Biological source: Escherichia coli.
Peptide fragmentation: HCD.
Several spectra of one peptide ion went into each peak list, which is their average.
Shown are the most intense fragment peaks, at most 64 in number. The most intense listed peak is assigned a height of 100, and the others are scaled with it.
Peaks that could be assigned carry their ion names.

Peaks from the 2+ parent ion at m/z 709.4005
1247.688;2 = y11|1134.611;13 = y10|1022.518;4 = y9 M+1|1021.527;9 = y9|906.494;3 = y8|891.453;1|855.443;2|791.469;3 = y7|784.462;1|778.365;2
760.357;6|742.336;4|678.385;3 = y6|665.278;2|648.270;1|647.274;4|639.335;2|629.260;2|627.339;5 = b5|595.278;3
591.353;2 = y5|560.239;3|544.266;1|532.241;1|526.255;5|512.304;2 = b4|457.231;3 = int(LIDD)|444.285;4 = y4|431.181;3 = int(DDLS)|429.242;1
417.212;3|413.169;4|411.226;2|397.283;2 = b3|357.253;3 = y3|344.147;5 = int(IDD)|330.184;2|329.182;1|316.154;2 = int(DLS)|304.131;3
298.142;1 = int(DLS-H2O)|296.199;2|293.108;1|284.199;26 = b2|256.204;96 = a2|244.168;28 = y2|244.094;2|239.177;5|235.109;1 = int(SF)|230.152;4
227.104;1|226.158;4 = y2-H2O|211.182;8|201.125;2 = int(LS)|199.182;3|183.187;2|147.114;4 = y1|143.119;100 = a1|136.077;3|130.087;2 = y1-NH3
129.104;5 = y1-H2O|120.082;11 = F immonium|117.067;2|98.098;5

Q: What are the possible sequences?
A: (cam)-LLIDDLSFSIPK
How sure: firm, 99%

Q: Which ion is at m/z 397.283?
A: The ion observed at m/z 397.283 is b3. It represents the first 3 residues (LLI), charge 1+.

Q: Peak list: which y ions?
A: y1, y2, y3, y4, y5, y6, y7, y8, y9, y10 and y11.